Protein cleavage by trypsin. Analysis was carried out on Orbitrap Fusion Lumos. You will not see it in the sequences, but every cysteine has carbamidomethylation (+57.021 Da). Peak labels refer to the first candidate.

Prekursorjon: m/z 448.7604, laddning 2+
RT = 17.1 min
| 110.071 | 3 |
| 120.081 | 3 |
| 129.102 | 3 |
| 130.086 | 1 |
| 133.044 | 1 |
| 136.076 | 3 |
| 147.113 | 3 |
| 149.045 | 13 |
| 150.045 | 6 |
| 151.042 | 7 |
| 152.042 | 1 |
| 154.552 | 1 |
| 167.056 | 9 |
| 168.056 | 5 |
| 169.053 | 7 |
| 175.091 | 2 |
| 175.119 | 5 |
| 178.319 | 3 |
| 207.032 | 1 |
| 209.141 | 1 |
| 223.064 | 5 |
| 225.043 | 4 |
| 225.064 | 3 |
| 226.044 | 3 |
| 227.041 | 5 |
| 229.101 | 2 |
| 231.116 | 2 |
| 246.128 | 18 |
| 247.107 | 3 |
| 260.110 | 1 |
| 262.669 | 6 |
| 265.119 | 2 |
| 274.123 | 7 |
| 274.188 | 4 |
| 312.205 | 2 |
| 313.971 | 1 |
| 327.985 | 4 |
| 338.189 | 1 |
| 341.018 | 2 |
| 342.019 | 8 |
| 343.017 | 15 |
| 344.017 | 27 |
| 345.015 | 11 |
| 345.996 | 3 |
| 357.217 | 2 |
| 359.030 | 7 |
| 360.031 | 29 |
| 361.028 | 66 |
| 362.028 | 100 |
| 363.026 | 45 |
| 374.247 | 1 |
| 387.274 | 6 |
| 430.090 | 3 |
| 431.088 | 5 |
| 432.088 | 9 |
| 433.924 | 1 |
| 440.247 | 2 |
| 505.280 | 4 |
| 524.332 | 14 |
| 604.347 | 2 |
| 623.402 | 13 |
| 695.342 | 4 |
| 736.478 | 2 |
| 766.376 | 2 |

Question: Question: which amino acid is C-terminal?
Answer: Arginine, R.

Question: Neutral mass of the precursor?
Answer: With 1.00728 as the proton mass, (m/z − 1.00728) × 2 = 895.506 Da.

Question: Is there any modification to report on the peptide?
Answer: No, none.

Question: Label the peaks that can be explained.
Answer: 175.12 = y1 +R; 274.19 = y2 +V; 387.27 = y3 +I; 524.33 = y4 +H; 262.67 = y4 2+; 623.40 = y5 +V; 312.21 = y5 2+; 736.48 = y6 +L; 274.12 = b2 +CL; 133.04 = a1; 246.13 = a2; 440.25 = precursor-NH3 2+; 110.07 = immonium H

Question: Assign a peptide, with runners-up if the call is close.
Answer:
1. CLVHIVR | 99%

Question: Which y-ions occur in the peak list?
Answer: y1, y2, y3, y4, y5 and y6.

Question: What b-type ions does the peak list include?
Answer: b2.

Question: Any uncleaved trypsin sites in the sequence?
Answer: No, none.

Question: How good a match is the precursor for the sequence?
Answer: Referenced to the computed m/z of 448.7604, the error is +0.1 ppm.